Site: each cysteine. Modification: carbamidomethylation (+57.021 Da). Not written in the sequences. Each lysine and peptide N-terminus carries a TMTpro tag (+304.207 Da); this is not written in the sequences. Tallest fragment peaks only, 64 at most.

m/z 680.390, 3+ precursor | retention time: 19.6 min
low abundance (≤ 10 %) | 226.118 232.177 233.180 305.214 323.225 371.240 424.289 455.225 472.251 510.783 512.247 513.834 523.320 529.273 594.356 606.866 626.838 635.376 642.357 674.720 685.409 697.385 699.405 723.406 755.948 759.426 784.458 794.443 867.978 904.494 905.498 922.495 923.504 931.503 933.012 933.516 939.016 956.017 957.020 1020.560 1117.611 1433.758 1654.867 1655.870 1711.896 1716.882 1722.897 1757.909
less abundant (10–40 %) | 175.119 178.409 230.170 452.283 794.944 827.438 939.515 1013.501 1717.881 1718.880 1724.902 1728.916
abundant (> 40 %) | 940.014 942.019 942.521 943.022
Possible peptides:
1) FAAKGEGQLGPAER, 99%
Mods: only the fixed ones
Molecular formula: C78[13C]14H149N21[15N]4O26
Theoretical neutral mass: 2038.1457 Da
Share of listed intensity explained: 25%
Bonds covered: 10 of 13
Order not shown by the fragments: G5-E6, P11-E13
Peak labels: 175.119 = y1, 226.118 = GPA internal, 305.214 = tag ion, 424.289 = a1, 452.283 = b1, 455.225 = y4-NH3, 472.251 = y4, 512.247 = y5-NH3, 513.834 = b4^2, 523.320 = b2, 529.273 = y5, 594.356 = b3, 606.866 = b6^2, 635.376 = b7^2, 642.357 = y6, 674.720 = prec-NH3^3, 699.405 = b8^2, 723.406 = y11^2, 755.948 = b9^2, 784.458 = b10^2, 794.443 = y13^2, 794.944 = y13^2 13C, 827.438 = y8, 1013.501 = y10

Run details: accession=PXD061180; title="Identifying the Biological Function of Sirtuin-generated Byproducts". The origin of the sample is Homo sapiens. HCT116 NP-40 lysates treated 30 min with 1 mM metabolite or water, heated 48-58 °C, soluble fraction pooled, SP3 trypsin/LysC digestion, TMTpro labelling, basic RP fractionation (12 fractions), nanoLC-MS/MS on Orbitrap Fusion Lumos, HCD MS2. Recorded for this sample: strain: HCT116; material: cell lysate; extract: soluble fraction after 48-58 °C heat gradient; multiplexed treatments: water control, O-acetyl-ADP-ribose, ADP-ribose, nicotinamide, NAD, AMP (1 mM each). enzyme=trypsin. Instrument: Orbitrap Fusion Lumos, HCD.